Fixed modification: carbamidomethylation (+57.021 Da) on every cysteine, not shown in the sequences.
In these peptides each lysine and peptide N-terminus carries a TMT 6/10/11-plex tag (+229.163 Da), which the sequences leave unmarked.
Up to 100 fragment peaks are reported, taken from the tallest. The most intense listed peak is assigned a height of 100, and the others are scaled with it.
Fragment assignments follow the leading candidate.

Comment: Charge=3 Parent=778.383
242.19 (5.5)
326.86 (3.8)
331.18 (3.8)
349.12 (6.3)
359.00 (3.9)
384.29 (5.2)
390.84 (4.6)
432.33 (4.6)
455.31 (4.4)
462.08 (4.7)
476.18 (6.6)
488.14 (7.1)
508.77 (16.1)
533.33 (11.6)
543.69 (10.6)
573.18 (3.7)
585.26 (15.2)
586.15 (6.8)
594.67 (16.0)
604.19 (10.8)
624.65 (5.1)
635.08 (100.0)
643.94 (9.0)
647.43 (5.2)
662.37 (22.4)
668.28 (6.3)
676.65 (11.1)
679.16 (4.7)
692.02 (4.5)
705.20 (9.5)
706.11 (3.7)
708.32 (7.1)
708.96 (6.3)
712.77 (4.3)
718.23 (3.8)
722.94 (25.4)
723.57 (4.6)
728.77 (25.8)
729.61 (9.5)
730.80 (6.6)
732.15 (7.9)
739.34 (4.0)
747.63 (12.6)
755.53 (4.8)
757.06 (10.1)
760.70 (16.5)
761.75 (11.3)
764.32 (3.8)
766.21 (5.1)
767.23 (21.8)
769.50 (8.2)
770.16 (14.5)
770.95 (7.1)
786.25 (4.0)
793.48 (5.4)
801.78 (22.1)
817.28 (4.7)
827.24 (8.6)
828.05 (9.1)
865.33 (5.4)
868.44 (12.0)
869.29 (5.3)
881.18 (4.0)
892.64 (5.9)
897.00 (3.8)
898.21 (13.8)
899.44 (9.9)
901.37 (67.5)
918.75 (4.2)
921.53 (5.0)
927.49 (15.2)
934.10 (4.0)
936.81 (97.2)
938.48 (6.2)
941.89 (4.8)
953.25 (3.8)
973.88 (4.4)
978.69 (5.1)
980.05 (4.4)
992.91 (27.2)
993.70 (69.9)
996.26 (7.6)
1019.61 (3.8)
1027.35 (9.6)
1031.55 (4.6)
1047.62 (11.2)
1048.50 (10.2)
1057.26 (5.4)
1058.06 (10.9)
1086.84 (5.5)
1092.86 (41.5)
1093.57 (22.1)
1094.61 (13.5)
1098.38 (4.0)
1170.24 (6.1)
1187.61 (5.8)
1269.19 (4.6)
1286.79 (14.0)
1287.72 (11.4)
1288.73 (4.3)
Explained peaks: y3 at 349.12; y5 at 533.33; y6 at 604.19; b10-H2O(2+) at 635.08; b10(2+) at 643.94; b4 at 668.28; b5 at 739.34; b12-H2O(2+) at 757.06; b13(2+) at 801.78; b6 at 868.44; b6 isotope at 869.29; b15(2+) at 901.37; b16-H2O(2+) at 927.49; b16(2+) at 936.81; b17(2+) at 992.91; y10 at 1047.62; b19(2+) at 1092.86; b9 at 1187.61; b10 at 1286.79; b10 isotope at 1287.72
Best candidate: GFAYAEFATVEDAQAALQAM
Estimated confidence: 90%
Formula: C102[13C]4H158N23[15N]O33S
Monoisotopic mass: 2332.1248 Da
Backbone bonds with an ion: 11 of 19
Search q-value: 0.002
Source protein: Nucleolin S homeolog (PAPYR_8034, A0ABQ8UBH7)
Neutral mass: 2332.127 Da

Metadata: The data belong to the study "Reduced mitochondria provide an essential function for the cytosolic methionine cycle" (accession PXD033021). The origin of the sample is Paratrimastix pyriformis. Sample details: material: cells; tmt channels: differential centrifugation subcellular fractions (LOPIT). The peptides come from proteins digested with trypsin. MS/MS on Orbitrap Fusion, fragmentation by CID. Low-resolution MS/MS; allow 0.5 m/z on fragment masses.